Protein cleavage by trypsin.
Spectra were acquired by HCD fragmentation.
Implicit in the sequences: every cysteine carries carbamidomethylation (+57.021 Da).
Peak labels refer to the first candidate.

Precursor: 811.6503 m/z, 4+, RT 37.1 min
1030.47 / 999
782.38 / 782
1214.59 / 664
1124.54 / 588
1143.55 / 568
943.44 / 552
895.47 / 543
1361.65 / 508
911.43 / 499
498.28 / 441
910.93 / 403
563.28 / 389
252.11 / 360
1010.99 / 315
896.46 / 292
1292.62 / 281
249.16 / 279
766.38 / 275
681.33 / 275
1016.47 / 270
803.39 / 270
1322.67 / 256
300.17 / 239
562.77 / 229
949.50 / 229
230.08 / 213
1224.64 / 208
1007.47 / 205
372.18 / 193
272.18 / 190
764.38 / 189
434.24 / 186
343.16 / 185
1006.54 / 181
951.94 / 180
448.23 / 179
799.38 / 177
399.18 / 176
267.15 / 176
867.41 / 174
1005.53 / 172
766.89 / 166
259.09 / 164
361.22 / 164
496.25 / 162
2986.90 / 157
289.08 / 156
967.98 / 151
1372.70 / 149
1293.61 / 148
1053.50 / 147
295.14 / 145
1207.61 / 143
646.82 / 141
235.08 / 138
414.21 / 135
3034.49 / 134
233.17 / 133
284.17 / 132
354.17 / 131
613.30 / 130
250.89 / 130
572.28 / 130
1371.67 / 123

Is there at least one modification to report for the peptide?
No modification to report.

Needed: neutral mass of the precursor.
Evaluating 4 × (m/z − 1.00728) gives 3242.572 Da.

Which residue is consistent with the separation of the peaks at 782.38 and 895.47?
The peaks are 113.09 apart, matching leucine or isoleucine (L/I) with residue mass 113.08.

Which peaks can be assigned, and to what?
m/z 230.08: int ND
m/z 343.16: int IND
m/z 361.22: y3
m/z 448.23: b9++
m/z 496.25: b5
m/z 498.28: y4
m/z 562.77: b11++
m/z 563.28: y10-H2O++
m/z 572.28: y10++
m/z 613.30: y5
m/z 646.82: b13-H2O++
m/z 681.33: y12++
m/z 764.38: b8-H2O
m/z 766.38: y14++
m/z 782.38: b8
m/z 799.38: y6
m/z 867.41: y16++
m/z 895.47: b9
m/z 910.93: y17++
m/z 911.43: y17++ iso1
m/z 943.44: y8
m/z 1010.99: y19++
m/z 1030.47: y9
m/z 1124.54: b11
m/z 1143.55: y10
m/z 1214.59: y11
m/z 1292.62: b13-H2O
m/z 1293.61: b13-NH3
m/z 1361.65: y12

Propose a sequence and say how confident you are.
SLTGHSQAINDVSISSDGLFALSGSWDHSVR
Confidence: very high